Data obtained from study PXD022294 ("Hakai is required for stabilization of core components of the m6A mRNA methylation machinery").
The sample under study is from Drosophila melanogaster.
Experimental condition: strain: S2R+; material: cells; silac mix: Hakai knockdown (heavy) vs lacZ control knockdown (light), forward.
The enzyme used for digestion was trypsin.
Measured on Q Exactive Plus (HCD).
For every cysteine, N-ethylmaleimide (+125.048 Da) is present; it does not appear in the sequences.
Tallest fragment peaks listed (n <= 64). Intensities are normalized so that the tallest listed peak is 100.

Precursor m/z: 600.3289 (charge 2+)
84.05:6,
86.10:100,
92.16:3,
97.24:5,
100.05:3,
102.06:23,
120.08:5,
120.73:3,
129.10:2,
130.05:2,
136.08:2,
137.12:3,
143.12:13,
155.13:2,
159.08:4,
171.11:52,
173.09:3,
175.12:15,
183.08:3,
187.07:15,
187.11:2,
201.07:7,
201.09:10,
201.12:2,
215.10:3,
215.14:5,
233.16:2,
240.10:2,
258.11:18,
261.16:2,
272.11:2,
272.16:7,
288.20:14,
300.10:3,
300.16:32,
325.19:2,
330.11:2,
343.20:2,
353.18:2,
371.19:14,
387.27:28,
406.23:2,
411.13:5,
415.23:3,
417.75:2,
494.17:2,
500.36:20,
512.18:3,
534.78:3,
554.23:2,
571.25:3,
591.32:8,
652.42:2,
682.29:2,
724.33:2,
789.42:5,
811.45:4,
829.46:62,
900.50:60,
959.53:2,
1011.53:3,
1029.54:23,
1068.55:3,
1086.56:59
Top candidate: LGEACTIVIR, confident
Modified residues: only the fixed ones
Theoretical neutral mass: 1198.6380 Da
Mass error: +4.4 ppm
Protein's organism: Drosophila melanogaster
Neutral mass: 1198.643 Da
Residues whose order the peaks leave open: C5-T6
Fragment matches: 175.12 (y1) | 288.20 (y2) | 387.27 (y3) | 500.36 (y4) | 829.46 (y6) | 415.23 (y6 2+) | 900.50 (y7) | 1029.54 (y8) | 1086.56 (y9) | 171.11 (b2) | 300.16 (b3) | 371.19 (b4) | 811.45 (y6-H2O) | 406.23 (y6-H2O 2+) | 1011.53 (y8-H2O) | 1068.55 (y9-H2O) | 534.78 (y9-H2O 2+) | 353.18 (b4-H2O) | 682.29 (b6-H2O) | 143.12 (a2) | 272.16 (a3) | 343.20 (a4) | 591.32 (parent-H2O 2+) | 159.08 (internal GE-CO) | 173.09 (internal EA-CO) | 183.08 (internal EA-H2O) | 187.07 (internal GE) | 201.09 (internal EA) | 215.14 (internal TI) | 240.10 (internal GEA-H2O) | 258.11 (internal GEA) | 272.11 (internal AC-CO) | 300.10 (internal AC) | 330.11 (internal CT) | 84.05 (E-H2O immonium) | 86.10 (L/I immonium) | 102.06 (E immonium)